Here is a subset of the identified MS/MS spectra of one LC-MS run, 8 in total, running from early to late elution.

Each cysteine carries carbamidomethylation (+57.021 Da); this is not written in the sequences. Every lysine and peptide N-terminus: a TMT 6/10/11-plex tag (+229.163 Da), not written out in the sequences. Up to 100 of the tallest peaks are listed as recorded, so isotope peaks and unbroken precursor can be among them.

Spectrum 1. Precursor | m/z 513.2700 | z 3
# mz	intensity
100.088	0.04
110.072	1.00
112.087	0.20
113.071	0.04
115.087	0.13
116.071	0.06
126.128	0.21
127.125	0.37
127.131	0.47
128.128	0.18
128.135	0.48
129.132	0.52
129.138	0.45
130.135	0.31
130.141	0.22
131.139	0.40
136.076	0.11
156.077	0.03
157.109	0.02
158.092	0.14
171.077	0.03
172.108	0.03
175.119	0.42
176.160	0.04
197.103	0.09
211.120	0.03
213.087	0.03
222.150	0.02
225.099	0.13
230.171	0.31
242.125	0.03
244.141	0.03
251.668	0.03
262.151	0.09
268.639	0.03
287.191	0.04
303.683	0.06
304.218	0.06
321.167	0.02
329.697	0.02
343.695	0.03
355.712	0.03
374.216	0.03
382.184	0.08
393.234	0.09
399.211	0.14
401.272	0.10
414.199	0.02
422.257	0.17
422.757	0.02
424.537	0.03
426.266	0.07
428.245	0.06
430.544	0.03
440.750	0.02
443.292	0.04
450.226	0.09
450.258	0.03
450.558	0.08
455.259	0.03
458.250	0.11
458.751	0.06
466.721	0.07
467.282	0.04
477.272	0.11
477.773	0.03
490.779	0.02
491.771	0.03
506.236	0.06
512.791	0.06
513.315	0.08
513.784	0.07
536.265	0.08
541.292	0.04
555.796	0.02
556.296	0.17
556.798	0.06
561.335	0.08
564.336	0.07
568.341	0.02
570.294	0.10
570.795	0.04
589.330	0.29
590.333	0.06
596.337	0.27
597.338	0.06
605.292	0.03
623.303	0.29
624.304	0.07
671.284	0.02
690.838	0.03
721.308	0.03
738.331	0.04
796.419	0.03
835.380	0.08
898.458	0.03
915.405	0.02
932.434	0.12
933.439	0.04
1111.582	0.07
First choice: YGRPPDSHHSR, probability 99%
Mods: only the fixed ones; Molecular formula: C63[13C]4H101N22[15N]O19; Error: +8.6 ppm; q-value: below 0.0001; Source protein: Serine/arginine-rich splicing factor 2 (Srsf2, Q62093); Taxon: Mus musculus
Labelled peaks: imm H 110.072; imm R-17 112.087; tag reporter 126.128; tag reporter 127.125; tag reporter 127.131; tag reporter 128.128; tag reporter 128.135; tag reporter 129.132; tag reporter 129.138; tag reporter 130.135; tag reporter 130.141; tag reporter 131.139; imm Y 136.076; y1-18 157.109; y1-17 158.092; y1 175.119; int. SH-28 197.103; int. PD 213.087; int. SH 225.099; whole tag 230.171; y2-18 244.141; y2 262.151; y4^2 268.639; b3^2 303.683; b4-17^2 343.695; y3-17 382.184; b1 393.234; y3 399.211; a2 422.257; b2 450.258; b6^2 458.250; b6^2 M+1 458.751; y8^2 466.721; y4 536.265; b8^2 570.294; b8^2 M+1 570.795; b3-17 589.330; b3-17 M+1 590.333; y5-18 605.292; y5 623.303; y5 M+1 624.304; y6-17 721.308; y6 738.331; y7 835.380; b6-17 898.458; y8-17 915.405; y8 932.434; y8 M+1 933.439

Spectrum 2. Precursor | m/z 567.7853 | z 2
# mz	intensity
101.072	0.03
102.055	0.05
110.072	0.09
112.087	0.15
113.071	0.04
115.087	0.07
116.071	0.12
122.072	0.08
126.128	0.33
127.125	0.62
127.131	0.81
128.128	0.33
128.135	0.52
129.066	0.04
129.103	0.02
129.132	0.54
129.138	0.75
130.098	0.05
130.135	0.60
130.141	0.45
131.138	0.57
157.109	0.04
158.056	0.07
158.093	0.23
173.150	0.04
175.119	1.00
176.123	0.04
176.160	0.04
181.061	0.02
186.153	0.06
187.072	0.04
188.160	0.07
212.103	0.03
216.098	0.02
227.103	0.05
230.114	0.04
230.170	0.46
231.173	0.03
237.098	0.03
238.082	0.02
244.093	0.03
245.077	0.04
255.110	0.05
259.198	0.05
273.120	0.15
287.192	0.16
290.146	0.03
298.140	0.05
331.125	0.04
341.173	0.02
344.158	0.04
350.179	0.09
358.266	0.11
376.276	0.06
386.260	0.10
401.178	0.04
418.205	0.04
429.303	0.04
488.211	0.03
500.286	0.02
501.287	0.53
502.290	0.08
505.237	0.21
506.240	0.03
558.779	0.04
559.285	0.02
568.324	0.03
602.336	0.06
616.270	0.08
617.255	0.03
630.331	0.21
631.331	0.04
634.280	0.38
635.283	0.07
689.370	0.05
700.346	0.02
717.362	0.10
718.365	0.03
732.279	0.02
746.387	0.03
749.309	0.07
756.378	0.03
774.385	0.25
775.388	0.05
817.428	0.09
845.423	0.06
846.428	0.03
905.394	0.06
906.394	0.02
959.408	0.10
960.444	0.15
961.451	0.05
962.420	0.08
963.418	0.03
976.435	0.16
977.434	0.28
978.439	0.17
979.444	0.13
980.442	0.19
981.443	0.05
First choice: GVDESGADR, probability 99%
Mods: only the fixed ones; Molecular formula: C42[13C]4H76N13[15N]O19; Error: +3.9 ppm; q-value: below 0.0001; Source protein: Heat shock 70 kDa protein 14 (Hspa14, Q99M31); Taxon: Mus musculus
Labelled peaks: int. GA-28 101.072; imm E 102.055; imm R-17 112.087; tag reporter 126.128; tag reporter 127.125; tag reporter 127.131; tag reporter 128.128; tag reporter 128.135; int. GA 129.066; tag reporter 129.132; tag reporter 129.138; tag reporter 130.135; tag reporter 130.141; tag reporter 131.138; y1-18 157.109; y1-17 158.093; y1 175.119; y1 M+1 176.123; int. AD 187.072; int. SGA 216.098; whole tag 230.170; whole tag M+1 231.173; int. GAD 244.093; int. DE 245.077; a1 259.198; y2-17 273.120; b1 287.192; y2 290.146; int. SGAD 331.125; y3-17 344.158; a2 358.266; b2 386.260; y4-17 401.178; y4 418.205; y5-17 488.211; b3 501.287; b3 M+1 502.290; y5 505.237; y5 M+1 506.240; p-18^2 558.779; p-18^2 M+1 559.285; a4 602.336; y6-18 616.270; y6-17 617.255; b4 630.331; b4 M+1 631.331; y6 634.280; y6 M+1 635.283; a5 689.370; b5 717.362; b5 M+1 718.365; y7-17 732.279; a6 746.387; y7 749.309; b6-18 756.378; b6 774.385; b6 M+1 775.388; a7 817.428; b7 845.423; b7 M+1 846.428; b8 960.444; b8 M+1 961.451

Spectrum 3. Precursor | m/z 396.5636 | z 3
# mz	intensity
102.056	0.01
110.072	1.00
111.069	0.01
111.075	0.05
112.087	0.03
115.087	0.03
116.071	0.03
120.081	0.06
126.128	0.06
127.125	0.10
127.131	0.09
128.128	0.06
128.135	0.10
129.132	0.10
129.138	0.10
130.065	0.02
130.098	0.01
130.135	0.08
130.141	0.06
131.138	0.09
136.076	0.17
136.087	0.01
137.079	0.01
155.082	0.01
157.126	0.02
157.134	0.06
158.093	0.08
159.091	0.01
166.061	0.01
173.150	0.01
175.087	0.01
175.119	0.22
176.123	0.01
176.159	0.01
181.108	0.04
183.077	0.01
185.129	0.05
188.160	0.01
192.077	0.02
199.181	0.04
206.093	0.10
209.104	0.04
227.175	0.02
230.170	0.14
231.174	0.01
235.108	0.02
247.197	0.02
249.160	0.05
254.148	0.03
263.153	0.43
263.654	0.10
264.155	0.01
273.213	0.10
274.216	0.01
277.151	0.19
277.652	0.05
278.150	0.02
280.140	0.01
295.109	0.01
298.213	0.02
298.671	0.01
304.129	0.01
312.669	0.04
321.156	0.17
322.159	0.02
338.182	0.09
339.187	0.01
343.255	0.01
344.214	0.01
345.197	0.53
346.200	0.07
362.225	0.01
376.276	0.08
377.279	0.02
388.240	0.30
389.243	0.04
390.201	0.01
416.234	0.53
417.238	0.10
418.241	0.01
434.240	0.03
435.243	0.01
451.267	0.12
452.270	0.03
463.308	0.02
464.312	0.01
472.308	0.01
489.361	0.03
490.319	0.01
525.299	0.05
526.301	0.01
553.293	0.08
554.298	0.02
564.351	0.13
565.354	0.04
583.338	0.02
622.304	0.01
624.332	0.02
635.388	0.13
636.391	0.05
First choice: DAHALIYR, probability 99%
Mods: only the fixed ones; Molecular formula: C51[13C]4H87N14[15N]O14; Error: +2.4 ppm; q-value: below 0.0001; Source protein: Large ribosomal subunit protein mL39 (Mrpl39, Q9JKF7); Taxon: Mus musculus
Labelled peaks: imm H 110.072; imm H M+1 111.075; imm R-17 112.087; tag reporter 126.128; tag reporter 127.125; tag reporter 127.131; tag reporter 128.128; tag reporter 128.135; tag reporter 129.132; tag reporter 129.138; tag reporter 130.135; tag reporter 130.141; tag reporter 131.138; imm Y 136.076; imm Y M+1 137.079; int. AL-28 157.134; y1-17 158.093; y1 175.119; y1 M+1 176.123; int. AH-28 181.108; int. AL 185.129; int. LI-28 199.181; int. AH 209.104; int. LI 227.175; whole tag 230.170; whole tag M+1 231.174; b3^2 277.151; b3^2 M+1 277.652; int. AHA 280.140; int. ALI 298.213; b4^2 312.669; y2-17 321.156; y2-17 M+1 322.159; y2 338.182; y2 M+1 339.187; b1 345.197; b1 M+1 346.200; a2 388.240; a2 M+1 389.243; b2 416.234; b2 M+1 417.238; b2 M+2 418.241; y3-17 434.240; y3-17 M+1 435.243; y3 451.267; y3 M+1 452.270; a3 525.299; a3 M+1 526.301; b3 553.293; b3 M+1 554.298; y4 564.351; y4 M+1 565.354; b4 624.332; y5 635.388; y5 M+1 636.391

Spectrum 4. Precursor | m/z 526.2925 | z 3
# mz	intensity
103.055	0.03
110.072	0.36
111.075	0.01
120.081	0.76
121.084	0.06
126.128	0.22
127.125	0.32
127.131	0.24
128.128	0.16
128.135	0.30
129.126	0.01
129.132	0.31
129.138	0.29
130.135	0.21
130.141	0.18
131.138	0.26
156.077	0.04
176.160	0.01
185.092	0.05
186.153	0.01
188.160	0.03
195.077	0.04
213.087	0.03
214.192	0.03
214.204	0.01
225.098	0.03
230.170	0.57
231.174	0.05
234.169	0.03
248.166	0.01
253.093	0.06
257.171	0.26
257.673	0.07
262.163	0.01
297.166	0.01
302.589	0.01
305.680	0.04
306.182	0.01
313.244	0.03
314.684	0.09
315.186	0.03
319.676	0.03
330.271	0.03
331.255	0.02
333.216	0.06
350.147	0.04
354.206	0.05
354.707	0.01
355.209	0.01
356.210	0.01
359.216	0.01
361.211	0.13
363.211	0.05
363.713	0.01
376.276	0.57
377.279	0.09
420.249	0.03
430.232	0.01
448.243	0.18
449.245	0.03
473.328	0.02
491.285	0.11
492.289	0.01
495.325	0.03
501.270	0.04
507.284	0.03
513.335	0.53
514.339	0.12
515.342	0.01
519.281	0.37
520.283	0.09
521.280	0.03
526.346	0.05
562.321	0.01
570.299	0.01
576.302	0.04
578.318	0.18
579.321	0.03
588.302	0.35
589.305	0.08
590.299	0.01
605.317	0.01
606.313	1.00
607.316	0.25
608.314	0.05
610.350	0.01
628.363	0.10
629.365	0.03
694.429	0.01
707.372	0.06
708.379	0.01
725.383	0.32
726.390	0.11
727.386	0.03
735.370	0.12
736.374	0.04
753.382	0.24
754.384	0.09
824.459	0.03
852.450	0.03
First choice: MSASFVPDHK, probability 99%
Mods: only the fixed ones; Molecular formula: C65[13C]8H115N15[15N]2O19S; Error: +4.5 ppm; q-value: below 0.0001; Source protein: Ryanodine receptor 1 (Ryr1, E9PZQ0); Taxon: Mus musculus
Labelled peaks: imm H 110.072; imm H M+1 111.075; imm F 120.081; imm F M+1 121.084; tag reporter 126.128; tag reporter 127.125; tag reporter 127.131; tag reporter 128.128; tag reporter 128.135; tag reporter 129.126; tag reporter 129.132; tag reporter 129.138; tag reporter 130.135; tag reporter 130.141; tag reporter 131.138; int. PD-28 185.092; int. PD 213.087; int. DH-28 225.098; whole tag 230.170; whole tag M+1 231.174; int. DH 253.093; y2^2 257.171; y2^2 M+1 257.673; y3-18^2 305.680; y3-18^2 M+1 306.182; y3^2 314.684; y3^2 M+1 315.186; a1 333.216; int. PDH 350.147; y4-18^2 354.206; y4-18^2 M+1 354.707; b1 361.211; y4^2 363.211; y4^2 M+1 363.713; y1 376.276; y1 M+1 377.279; a2 420.249; b2-18 430.232; b2 448.243; b2 M+1 449.245; a3 491.285; a3 M+1 492.289; y2-18 495.325; b3-18 501.270; y2 513.335; y2 M+1 514.339; y2 M+2 515.342; b3 519.281; b3 M+1 520.283; y7-17^2 521.280; a4 578.318; a4 M+1 579.321; b4-18 588.302; b4-18 M+1 589.305; b4 606.313; b4 M+1 607.316; b4 M+2 608.314; y3-18 610.350; y3 628.363; y3 M+1 629.365; a5 725.383; a5 M+1 726.390; b5-18 735.370; b5-18 M+1 736.374; b5 753.382; b5 M+1 754.384; a6 824.459; b6 852.450

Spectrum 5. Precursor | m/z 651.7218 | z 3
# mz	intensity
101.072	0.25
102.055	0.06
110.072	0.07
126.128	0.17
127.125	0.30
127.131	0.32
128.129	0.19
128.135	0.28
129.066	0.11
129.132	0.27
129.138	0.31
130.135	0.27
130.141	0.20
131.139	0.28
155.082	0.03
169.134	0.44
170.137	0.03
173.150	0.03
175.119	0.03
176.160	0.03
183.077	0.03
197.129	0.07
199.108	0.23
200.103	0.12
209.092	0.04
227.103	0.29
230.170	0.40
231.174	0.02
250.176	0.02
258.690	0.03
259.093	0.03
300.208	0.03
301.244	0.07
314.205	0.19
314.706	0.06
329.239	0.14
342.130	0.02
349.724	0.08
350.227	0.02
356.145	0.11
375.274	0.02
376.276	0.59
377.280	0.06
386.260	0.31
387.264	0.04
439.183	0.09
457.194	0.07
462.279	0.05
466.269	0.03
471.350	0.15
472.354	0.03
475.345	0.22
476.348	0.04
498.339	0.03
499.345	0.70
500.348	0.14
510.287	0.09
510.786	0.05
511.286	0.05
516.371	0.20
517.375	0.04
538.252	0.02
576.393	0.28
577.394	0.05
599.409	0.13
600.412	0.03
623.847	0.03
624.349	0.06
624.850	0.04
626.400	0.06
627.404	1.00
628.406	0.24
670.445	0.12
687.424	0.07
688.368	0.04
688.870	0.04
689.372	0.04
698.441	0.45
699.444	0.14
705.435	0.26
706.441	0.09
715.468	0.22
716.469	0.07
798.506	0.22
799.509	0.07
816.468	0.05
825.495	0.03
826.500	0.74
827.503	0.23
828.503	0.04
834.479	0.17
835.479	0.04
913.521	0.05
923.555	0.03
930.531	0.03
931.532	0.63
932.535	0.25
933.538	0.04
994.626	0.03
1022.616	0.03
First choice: VGLQAQPVPEETVK, probability 99%
Mods: only the fixed ones; Molecular formula: C82[13C]8H151N19[15N]2O26; Error: +4.5 ppm; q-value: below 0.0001; Source protein: Ankyrin-3 (Ank3, G5E8K5); Taxon: Mus musculus
Labelled peaks: imm Q 101.072; imm E 102.055; tag reporter 126.128; tag reporter 127.125; tag reporter 127.131; tag reporter 128.129; tag reporter 128.135; tag reporter 129.132; tag reporter 129.138; tag reporter 130.135; tag reporter 130.141; tag reporter 131.139; int. PV-28 169.134; int. PV-28 M+1 170.137; int. PV 197.129; int. PE-28 199.108; int. QA 200.103; int. PE-18 209.092; int. PE 227.103; whole tag 230.170; whole tag M+1 231.174; int. EE 259.093; a1 301.244; b1 329.239; int. PEE 356.145; y1 376.276; y1 M+1 377.280; b2 386.260; b2 M+1 387.264; int. PEET 457.194; y6^2 466.269; a3 471.350; a3 M+1 472.354; y2 475.345; y2 M+1 476.348; b3 499.345; b3 M+1 500.348; y3 576.393; y3 M+1 577.394; a4 599.409; a4 M+1 600.412; b4 627.404; b4 M+1 628.406; a5 670.445; y4-18 687.424; b5 698.441; b5 M+1 699.444; y4 705.435; y4 M+1 706.441; a6 798.506; a6 M+1 799.509; y5-18 816.468; b6 826.500; b6 M+1 827.503; b6 M+2 828.503; y5 834.479; y5 M+1 835.479; y6-18 913.521; b7 923.555; y6 931.532; y6 M+1 932.535; y6 M+2 933.538; a8 994.626; b8 1022.616

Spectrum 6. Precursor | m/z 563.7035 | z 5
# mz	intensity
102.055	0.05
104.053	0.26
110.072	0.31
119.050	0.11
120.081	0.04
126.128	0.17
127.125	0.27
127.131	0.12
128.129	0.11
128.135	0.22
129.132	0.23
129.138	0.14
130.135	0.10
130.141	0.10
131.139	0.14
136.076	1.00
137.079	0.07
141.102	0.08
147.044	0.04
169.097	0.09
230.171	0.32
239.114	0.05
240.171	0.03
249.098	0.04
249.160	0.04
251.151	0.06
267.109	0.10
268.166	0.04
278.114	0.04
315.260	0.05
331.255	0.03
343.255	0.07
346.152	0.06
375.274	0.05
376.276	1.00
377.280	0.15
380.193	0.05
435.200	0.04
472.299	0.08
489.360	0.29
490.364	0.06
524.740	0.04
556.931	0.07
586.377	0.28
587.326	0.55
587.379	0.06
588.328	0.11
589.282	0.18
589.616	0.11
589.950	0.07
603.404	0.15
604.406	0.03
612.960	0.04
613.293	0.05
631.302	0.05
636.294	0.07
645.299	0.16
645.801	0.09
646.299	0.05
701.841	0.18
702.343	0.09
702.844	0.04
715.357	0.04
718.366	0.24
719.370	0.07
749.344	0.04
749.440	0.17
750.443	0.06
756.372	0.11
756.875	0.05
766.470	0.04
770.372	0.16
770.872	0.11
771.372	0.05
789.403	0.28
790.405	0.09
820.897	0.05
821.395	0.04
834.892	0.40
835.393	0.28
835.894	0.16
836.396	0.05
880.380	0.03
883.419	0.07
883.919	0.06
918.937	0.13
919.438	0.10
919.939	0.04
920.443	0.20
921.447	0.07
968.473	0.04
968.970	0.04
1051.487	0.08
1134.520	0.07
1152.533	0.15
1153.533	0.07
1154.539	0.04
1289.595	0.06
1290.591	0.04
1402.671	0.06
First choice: IEDMAMMTHLHEPAVLYNLK, probability 99%
Mods: only the fixed ones; Molecular formula: C120[13C]8H206N28[15N]2O34S3; Error: +4.5 ppm; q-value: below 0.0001
Labelled peaks: imm E 102.055; imm M 104.053; imm H 110.072; tag reporter 126.128; tag reporter 127.125; tag reporter 127.131; tag reporter 128.129; tag reporter 128.135; tag reporter 129.132; tag reporter 129.138; tag reporter 130.135; tag reporter 130.141; tag reporter 131.139; imm Y 136.076; imm Y M+1 137.079; int. PA-28 141.102; int. PA 169.097; whole tag 230.171; int. TH 239.114; int. HE-18 249.098; int. HL 251.151; int. HE 267.109; int. PAV 268.166; int. YN 278.114; a1 315.260; b1 343.255; y1 376.276; y1 M+1 377.280; int. LHE 380.193; int. HEPA 435.200; b2 472.299; y2 489.360; y2 M+1 490.364; b12^3 556.931; y3-17 586.377; b3 587.326; y3-17 M+1 587.379; b3 M+1 588.328; b13^3 589.282; b13^3 M+1 589.616; b13^3 M+2 589.950; y3 603.404; y3 M+1 604.406; b14^3 612.960; b14^3 M+1 613.293; b9-18^2 636.294; b9^2 645.299; b9^2 M+1 645.801; b9^2 M+2 646.299; b10^2 701.841; b10^2 M+1 702.343; b10^2 M+2 702.844; b4 718.366; b4 M+1 719.370; y4-17 749.440; y4-17 M+1 750.443; y4 766.470; b11^2 770.372; b11^2 M+1 770.872; b11^2 M+2 771.372; b5 789.403; b5 M+1 790.405; b12^2 834.892; b12^2 M+1 835.393; b12^2 M+2 835.894; b12^2 M+3 836.396; b13^2 883.419; b13^2 M+1 883.919; b14^2 918.937; b14^2 M+1 919.438; b14^2 M+2 919.939; b6 920.443; b6 M+1 921.447; b15^2 968.473; b15^2 M+1 968.970; b7 1051.487; b8-18 1134.520; b8 1152.533; b8 M+1 1153.533; b8 M+2 1154.539; b9 1289.595; b9 M+1 1290.591; b10 1402.671

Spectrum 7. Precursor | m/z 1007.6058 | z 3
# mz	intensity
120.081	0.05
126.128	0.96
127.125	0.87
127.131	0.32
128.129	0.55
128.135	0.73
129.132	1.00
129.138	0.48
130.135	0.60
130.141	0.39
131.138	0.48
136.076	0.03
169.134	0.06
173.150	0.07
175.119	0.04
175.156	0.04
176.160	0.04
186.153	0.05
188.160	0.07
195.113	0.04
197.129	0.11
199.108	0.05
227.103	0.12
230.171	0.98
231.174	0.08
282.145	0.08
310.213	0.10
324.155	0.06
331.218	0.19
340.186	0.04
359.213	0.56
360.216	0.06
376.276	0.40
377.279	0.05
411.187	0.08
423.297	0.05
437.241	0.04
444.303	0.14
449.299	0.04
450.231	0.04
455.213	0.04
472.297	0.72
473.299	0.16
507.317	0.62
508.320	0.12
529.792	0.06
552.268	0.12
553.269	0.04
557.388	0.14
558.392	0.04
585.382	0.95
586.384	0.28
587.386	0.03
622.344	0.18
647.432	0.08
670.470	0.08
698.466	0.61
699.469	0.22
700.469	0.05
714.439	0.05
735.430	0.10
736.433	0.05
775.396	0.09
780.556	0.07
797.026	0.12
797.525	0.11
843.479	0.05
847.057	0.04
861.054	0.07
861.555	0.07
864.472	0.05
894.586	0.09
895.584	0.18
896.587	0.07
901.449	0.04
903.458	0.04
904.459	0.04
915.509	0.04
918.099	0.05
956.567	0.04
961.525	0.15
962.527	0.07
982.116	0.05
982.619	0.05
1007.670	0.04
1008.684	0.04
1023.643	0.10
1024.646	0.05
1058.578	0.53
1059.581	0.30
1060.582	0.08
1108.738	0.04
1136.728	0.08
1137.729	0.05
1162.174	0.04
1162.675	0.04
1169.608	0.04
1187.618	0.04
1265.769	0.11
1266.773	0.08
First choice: ELLLPVLIKDQLEPPEIDMK, probability 99%
Mods: only the fixed ones; Molecular formula: C131[13C]12H241N26[15N]3O38S; Error: +3.4 ppm; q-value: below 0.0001; Source protein: Titin (Ttn, A2ASS6); Taxon: Mus musculus
Labelled peaks: tag reporter 126.128; tag reporter 127.125; tag reporter 127.131; tag reporter 128.129; tag reporter 128.135; tag reporter 129.132; tag reporter 129.138; tag reporter 130.135; tag reporter 130.141; tag reporter 131.138; int. PV-28 169.134; int. PP 195.113; int. PV 197.129; int. EP-28 199.108; int. EP 227.103; whole tag 230.171; whole tag M+1 231.174; int. LPV 310.213; int. EPP 324.155; a1 331.218; int. LEP 340.186; b1 359.213; b1 M+1 360.216; y1 376.276; y1 M+1 377.279; int. LLPV 423.297; int. LEPP 437.241; a2 444.303; int. PEID 455.213; b2 472.297; b2 M+1 473.299; y2 507.317; y2 M+1 508.320; y7^2 529.792; int. PPEID 552.268; int. PPEID M+1 553.269; a3 557.388; a3 M+1 558.392; b3 585.382; b3 M+1 586.384; b3 M+2 587.386; y3 622.344; a4 670.470; b4 698.466; b4 M+1 699.469; b4 M+2 700.469; int. IKDQ 714.439; y4 735.430; y4 M+1 736.433; int. PVLIK 780.556; b10^2 797.026; b10^2 M+1 797.525; b11^2 861.054; b11^2 M+1 861.555; y5 864.472; b6 894.586; int. PVLIKD 895.584; int. PVLIKD M+1 896.587; y6 961.525; y6 M+1 962.527; b13^2 982.116; b13^2 M+1 982.619; y7 1058.578; y7 M+1 1059.581; y7 M+2 1060.582; y16^2 1162.174; y16^2 M+1 1162.675; y8-18 1169.608; y8 1187.618

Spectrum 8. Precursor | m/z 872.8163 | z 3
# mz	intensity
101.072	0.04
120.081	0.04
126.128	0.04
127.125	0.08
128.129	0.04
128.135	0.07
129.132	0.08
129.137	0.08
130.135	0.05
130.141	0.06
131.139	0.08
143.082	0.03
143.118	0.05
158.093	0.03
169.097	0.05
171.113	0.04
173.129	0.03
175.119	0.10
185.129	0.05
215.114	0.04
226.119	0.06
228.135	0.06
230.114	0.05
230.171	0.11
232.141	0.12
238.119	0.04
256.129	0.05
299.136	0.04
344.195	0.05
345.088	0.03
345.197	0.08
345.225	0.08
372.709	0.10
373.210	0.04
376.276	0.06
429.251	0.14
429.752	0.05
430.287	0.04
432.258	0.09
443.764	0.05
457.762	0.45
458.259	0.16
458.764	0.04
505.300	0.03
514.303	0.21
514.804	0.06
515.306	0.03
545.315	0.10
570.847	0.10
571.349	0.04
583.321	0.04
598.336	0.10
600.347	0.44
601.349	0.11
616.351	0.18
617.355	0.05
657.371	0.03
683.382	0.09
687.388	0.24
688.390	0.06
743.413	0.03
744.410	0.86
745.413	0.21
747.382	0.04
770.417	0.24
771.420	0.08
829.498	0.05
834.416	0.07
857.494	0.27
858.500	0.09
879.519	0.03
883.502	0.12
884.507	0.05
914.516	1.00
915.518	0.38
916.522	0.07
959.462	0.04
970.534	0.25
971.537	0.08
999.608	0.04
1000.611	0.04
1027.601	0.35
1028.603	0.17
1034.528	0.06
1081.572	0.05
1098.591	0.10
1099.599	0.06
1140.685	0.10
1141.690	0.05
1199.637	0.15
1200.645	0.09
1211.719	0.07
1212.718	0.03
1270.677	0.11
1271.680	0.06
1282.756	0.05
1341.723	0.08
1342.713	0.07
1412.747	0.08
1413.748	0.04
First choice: DLSAAGIGLLAAATQSLSM[Oxidation]PASLGR, probability 99%
Mods: oxidation on M19; Molecular formula: C109[13C]4H195N30[15N]O37S; Error: +4.4 ppm; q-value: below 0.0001
Labelled peaks: imm Q 101.072; tag reporter 126.128; tag reporter 127.125; tag reporter 128.129; tag reporter 128.135; tag reporter 129.132; tag reporter 129.137; tag reporter 130.135; tag reporter 130.141; tag reporter 131.139; int. AA 143.082; int. GI-28 143.118; y1-17 158.093; int. PA 169.097; int. GI 171.113; y1 175.119; int. LA 185.129; y2-17 215.114; int. GIG 228.135; int. TQ 230.114; whole tag 230.171; y2 232.141; int. PAS-18 238.119; int. PAS 256.129; b1 345.197; y3 345.225; a2 430.287; y4 432.258; b3 545.315; y6-17 583.321; b4-18 598.336; y6 600.347; y6 M+1 601.349; b4 616.351; b4 M+1 617.355; y7-64 683.382; b5 687.388; b5 M+1 688.390; b6 744.410; b6 M+1 745.413; y7 747.382; y8-64 770.417; y8-64 M+1 771.420; a7 829.498; y8 834.416; b7 857.494; b7 M+1 858.500; y9-64 883.502; y9-64 M+1 884.507; b8 914.516; b8 M+1 915.518; b8 M+2 916.522; y10-64 970.534; y10-64 M+1 971.537; a9 999.608; a9 M+1 1000.611; b9 1027.601; b9 M+1 1028.603; y10 1034.528; y11-64 1098.591; y11-64 M+1 1099.599; b10 1140.685; b10 M+1 1141.690; y12-64 1199.637; y12-64 M+1 1200.645; b11 1211.719; b11 M+1 1212.718; y13-64 1270.677; y13-64 M+1 1271.680; b12 1282.756; y14-64 1341.723; y15-64 1412.747; y15-64 M+1 1413.748

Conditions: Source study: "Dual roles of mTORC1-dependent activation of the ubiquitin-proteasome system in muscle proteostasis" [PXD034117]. The specimen is from Mus musculus. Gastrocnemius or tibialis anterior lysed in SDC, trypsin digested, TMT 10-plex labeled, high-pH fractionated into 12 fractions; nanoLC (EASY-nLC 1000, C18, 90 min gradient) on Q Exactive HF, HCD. Experimental condition: material: skeletal muscle. Digestion was done with trypsin. Which instrument? Q Exactive HF.